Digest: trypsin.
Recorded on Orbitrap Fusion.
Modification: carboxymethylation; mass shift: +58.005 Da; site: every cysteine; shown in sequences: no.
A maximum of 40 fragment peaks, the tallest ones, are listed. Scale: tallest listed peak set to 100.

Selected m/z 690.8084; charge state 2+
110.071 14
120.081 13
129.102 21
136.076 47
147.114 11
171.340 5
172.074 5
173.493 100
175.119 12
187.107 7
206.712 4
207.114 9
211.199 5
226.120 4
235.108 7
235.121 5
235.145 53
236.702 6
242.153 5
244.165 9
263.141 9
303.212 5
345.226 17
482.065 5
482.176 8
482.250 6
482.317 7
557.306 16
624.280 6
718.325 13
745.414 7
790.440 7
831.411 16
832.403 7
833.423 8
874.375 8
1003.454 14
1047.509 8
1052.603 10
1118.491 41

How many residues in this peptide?
Peptide length = 12 residues.

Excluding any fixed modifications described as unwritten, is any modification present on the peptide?
Negative.

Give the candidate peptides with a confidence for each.
- YVDGDLCPDGIR: confident

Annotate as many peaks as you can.
- y1, 175.119
- y3, 345.226
- y5, 557.306
- y6, 718.325
- y7, 831.411
- y9, 1003.454
- y10, 1118.491
- b2, 263.141
- a2, 235.145
- imm. Y, 136.076

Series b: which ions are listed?
b2.